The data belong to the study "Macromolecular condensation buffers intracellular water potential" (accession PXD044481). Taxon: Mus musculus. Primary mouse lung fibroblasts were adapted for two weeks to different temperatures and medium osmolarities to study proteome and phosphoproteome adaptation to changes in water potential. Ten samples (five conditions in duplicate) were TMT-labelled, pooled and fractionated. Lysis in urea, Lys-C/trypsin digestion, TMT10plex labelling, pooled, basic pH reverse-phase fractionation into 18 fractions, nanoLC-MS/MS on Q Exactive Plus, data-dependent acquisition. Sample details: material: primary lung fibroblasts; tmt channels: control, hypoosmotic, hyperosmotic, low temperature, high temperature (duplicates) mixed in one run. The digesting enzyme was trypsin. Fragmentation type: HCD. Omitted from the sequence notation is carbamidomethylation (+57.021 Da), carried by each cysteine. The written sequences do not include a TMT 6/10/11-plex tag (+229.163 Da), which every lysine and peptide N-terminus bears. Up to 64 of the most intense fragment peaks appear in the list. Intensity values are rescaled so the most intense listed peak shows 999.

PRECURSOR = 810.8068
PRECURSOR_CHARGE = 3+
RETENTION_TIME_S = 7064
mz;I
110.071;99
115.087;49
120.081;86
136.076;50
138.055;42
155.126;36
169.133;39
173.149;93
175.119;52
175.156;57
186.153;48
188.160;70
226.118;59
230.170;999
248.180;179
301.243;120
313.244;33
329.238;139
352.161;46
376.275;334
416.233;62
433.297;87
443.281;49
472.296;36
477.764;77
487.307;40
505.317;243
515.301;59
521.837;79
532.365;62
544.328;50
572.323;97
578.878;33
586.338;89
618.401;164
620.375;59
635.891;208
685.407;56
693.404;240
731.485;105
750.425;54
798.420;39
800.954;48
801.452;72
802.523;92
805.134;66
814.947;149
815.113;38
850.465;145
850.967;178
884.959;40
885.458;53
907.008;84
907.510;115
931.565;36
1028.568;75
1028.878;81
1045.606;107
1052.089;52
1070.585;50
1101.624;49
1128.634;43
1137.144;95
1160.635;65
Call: VNELKLDDNEALIEK
Confidence: high, 99%
Alternative assignments: -
Calculated monoisotopic mass: 2429.3986 Da | Explained intensity: 63% | Source protein: Signal recognition particle subunit SRP54 (Srp54, P14576) | Observed mass: 2429.399 Da | Stretches of unproven order: L6-D7
Fragment annotation:
230.170	whole tag
301.243	a1
329.238	b1
376.275	y1
443.281	b2
487.307	y2-H2O
505.317	y2
521.837	b5^2+
544.328	a3
572.323	b3
618.401	y3
635.891	b7^2+
685.407	b4
693.404	b8^2+
731.485	y4
750.425	b9^2+
802.523	y5
805.134	prec-NH3^3+
814.947	b10^2+
850.465	b11^2+
850.967	b11^2+ isotope
907.008	b12^2+
907.510	b12^2+ isotope
931.565	y6
1045.606	y7
1160.635	y8
Likely interfering peptide: GEVAPDRFPTLAGNNPVRDTELEVGK, charge 4, m/z 810.69; its peaks: b2 416.233, y2 433.297, b3 515.301, y3 532.365, b4 586.338, b6 798.420